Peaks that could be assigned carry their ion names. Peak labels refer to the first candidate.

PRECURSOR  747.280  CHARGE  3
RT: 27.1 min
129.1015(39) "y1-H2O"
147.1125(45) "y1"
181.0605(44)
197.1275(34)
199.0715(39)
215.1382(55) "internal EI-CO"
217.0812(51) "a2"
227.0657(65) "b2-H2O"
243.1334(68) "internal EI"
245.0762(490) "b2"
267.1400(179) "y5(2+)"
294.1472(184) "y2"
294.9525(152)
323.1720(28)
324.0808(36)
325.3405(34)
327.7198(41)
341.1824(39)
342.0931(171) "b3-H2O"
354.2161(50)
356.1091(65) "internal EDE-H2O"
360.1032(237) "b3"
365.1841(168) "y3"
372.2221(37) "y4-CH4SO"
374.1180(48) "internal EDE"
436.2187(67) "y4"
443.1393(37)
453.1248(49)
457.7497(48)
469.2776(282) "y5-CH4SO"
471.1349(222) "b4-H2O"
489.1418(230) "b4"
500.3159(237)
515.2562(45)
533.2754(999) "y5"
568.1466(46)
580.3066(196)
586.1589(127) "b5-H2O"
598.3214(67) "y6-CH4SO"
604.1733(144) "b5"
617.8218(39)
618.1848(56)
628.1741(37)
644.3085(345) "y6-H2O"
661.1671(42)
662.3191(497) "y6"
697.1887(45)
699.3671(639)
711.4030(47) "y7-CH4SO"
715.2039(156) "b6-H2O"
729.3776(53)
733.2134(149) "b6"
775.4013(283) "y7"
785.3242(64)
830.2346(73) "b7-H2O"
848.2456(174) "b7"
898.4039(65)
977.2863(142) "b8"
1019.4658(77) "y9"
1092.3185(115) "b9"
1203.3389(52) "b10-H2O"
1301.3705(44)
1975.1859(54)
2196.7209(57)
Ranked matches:
#1 EDDEDEDEDEDEIEPAAM(ox)K (confidence 99%)
Modifications: oxidation on M18
Chemical formula: C87H130N20O47S
Theoretical neutral mass: 2238.8118 Da
Intensity explained: 72%
Bond coverage: 16 of 18
Protein match: Nucleolin (NCL, P19338)
Measured neutral mass: 2238.818 Da
Order taken from the database: E1-D2, D11-E12

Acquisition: Sample source (organism): Homo sapiens. Tandem mass spectra were obtained by HCD.